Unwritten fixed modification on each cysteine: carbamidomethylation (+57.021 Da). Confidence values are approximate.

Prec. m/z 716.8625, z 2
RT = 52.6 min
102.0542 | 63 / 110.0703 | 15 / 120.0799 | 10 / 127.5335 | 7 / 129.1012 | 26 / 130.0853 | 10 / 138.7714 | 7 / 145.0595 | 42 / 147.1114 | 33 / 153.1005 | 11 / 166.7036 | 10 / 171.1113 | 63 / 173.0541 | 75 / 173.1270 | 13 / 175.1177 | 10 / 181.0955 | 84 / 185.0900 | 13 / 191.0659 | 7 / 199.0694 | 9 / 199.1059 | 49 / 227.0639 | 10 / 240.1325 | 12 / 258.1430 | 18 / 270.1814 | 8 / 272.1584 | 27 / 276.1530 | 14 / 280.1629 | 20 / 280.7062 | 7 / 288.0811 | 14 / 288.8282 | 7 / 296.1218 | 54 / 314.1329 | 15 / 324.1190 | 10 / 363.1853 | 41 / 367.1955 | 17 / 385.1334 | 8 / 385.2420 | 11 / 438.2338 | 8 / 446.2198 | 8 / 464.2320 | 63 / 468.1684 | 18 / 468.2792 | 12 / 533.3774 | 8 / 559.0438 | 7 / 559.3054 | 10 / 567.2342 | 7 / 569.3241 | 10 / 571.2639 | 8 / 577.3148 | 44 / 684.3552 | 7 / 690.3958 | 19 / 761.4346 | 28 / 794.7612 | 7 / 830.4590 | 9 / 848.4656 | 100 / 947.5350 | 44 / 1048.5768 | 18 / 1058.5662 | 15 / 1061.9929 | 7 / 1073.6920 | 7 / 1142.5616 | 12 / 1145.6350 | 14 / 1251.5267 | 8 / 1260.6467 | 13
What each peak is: 102.0542: immonium E; 129.1012: y1-H2O; 130.0853: y1-NH3; 145.0595: a1; 147.1114: y1; 171.1113: internal-PT-CO; 173.0541: b1; 181.0955: internal-PT-H2O; 199.1059: internal-PT; 258.1430: y2-H2O; 272.1584: internal-SAL; 276.1530: y2; 288.0811: b2; 296.1218: internal-DPT-H2O; 314.1329: internal-DPT; 363.1853: y3; 385.1334: b3; 385.2420: internal-SALL; 446.2198: y4-H2O; 464.2320: y4; 468.1684: b4-H2O; 559.3054: y5-H2O; 567.2342: b5-H2O; 569.3241: internal-PTVSAL; 577.3148: y5; 690.3958: y6; 761.4346: y7; 830.4590: y8-H2O; 848.4656: y8; 947.5350: y9; 1048.5768: y10; 1145.6350: y11; 1260.6467: y12
Candidates, best first: {"(carb)-EDPTVSALLTSEK": "99%"}
Elemental formula: C60H101N15O25; Calculated monoisotopic mass: 1431.7093 Da; Intensity explained: 77%; Bonds covered: 12 of 12; Precursor neutral mass: 1431.710 Da; Residues the ladder does not order: none

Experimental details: Sample species: Homo sapiens. Conditions of this sample: clinical group: histologically normal; time: adult; material: platelets; extract: basic reversed-phase peptide fractionation; method: basic reversed-phase fractionation, LTQ Orbitrap Velos; fraction: 17. Protease used: trypsin. These are HCD spectra.